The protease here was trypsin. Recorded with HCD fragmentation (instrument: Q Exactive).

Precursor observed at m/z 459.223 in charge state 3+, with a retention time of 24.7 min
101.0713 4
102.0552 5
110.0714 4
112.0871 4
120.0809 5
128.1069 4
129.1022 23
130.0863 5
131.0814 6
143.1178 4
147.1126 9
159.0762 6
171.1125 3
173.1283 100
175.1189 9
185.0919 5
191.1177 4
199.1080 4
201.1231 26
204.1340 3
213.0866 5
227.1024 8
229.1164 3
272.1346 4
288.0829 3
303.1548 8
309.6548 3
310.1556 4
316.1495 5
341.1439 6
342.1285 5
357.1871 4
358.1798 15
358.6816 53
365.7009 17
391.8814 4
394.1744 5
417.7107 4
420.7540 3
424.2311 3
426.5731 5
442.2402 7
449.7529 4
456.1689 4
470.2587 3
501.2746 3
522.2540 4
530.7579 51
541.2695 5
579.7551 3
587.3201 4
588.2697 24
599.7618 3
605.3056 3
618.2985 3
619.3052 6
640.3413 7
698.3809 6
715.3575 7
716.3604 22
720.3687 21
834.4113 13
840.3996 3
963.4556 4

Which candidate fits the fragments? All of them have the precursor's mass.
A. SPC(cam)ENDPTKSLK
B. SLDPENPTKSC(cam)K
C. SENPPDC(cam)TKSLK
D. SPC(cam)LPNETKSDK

SLDPENPTKSC(cam)K, candidate B.

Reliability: 99%
Marked peaks: immonium E (102.0552), y1-H2O (129.1022), y1-NH3 (130.0863), y1 (147.1126), internal PT-CO (171.1125), a2 (173.1283), internal DP-CO (185.0919), internal PT (199.1080), b2 (201.1231), internal DP (213.0866), internal PE (227.1024), internal LD (229.1164), y5-H2O++ (303.1548), b3 (316.1495), internal PEN (341.1439), internal DPE (342.1285), y3 (394.1744), y7++ (417.7107), internal DPEN (456.1689), y9++ (530.7579), y10-NH3++ (579.7551), y10++ (588.2697), y5-H2O (605.3056), y6 (720.3687), y7 (834.4113), y8 (963.4556)